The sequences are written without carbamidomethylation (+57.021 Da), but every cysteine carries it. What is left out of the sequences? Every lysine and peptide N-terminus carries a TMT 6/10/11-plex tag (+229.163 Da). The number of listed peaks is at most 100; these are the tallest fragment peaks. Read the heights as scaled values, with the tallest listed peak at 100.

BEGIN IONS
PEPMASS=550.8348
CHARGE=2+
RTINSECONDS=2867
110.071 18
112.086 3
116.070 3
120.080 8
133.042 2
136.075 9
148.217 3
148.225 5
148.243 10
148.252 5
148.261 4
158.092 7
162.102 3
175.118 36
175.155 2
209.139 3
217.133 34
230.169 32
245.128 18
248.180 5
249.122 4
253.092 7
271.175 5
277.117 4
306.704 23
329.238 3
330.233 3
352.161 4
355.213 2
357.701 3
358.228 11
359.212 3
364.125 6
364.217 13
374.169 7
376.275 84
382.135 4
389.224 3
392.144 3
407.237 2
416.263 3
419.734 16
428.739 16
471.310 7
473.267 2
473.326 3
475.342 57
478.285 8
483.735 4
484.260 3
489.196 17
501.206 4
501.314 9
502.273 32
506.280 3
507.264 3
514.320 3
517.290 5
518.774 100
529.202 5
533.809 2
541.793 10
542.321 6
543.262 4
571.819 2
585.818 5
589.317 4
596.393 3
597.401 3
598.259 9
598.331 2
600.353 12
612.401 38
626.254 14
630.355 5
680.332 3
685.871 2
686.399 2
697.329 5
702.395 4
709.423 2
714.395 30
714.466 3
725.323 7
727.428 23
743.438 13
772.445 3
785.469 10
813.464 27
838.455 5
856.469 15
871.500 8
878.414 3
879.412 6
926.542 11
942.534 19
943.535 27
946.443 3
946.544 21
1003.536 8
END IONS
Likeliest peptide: QIENVLR, 98%
Calculated monoisotopic mass: 1099.6552 Da
Matched intensity: 21%
Residues the ladder does not order: none
Marked peaks:
175.118  y1
501.314  y4
630.355  y5
743.438  y6
358.228  b1
471.310  b2
600.353  b3
714.395  b4
813.464  b5
926.542  b6
158.092  y1-NH3
271.175  y2-NH3
330.233  a1
686.399  a4
785.469  a5
542.321  precursor-NH3²⁺
112.086  imm. R-NH3
230.169  intact tag

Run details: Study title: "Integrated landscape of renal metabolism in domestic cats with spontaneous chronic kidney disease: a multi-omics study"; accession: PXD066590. The sample derives from Felis catus. Recorded for this sample: material: kidney cortex. Protease: trypsin. Spectrometer: Orbitrap Fusion Lumos.